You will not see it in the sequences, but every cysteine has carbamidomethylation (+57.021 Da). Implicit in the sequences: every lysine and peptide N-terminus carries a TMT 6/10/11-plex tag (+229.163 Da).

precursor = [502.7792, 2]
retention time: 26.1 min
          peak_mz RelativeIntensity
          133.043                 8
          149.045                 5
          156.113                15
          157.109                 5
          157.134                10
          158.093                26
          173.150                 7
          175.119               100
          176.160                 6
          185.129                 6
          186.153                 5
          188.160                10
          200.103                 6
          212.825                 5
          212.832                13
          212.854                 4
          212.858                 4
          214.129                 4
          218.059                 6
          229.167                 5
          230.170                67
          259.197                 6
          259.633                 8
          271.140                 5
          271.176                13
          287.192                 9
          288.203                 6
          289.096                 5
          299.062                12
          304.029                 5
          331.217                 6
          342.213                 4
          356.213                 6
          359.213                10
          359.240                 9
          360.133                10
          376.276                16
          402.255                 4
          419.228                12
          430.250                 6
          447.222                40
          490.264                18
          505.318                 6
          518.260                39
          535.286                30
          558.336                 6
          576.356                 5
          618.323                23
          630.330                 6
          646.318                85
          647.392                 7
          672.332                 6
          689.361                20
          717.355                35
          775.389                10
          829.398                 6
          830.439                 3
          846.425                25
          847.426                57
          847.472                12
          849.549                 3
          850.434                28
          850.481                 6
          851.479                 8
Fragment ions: 175.119 y1 +R, 288.203 y2 +L, 359.240 y3 +A, 558.336 y5 +AQ, 287.192 b1 +G, 447.222 b2 +C, 518.260 b3 +A, 646.318 b4 +Q, 717.355 b5 +A, 830.439 b6 +L, 157.109 y1-18, 158.093 y1-17, 271.176 y2-17, 342.213 y3-17, 259.197 a1, 419.228 a2, 490.264 a3, 618.323 a4, 689.361 a5, 157.134 AL-28 internal, 185.129 AL internal, 200.103 AQ internal, 271.140 AQA internal, 360.133 CAQ internal, 133.043 imm C(cam), 230.170 cleaved tag
Best match: GCAQALR 0.99
PTMs: only the fixed ones
Chemical formula: C38[13C]4H74N13[15N]O12S
Error: +0.3 ppm
Intensity explained: 60%
Cleavages seen: 6 of 6
Order not fixed by the main ion series: none

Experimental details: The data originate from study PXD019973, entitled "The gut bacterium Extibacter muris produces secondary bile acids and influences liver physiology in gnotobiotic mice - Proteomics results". Organism of origin: Mus musculus. Experimental condition: material: liver. Cleaved with trypsin. The measurements were made on Q Exactive HF.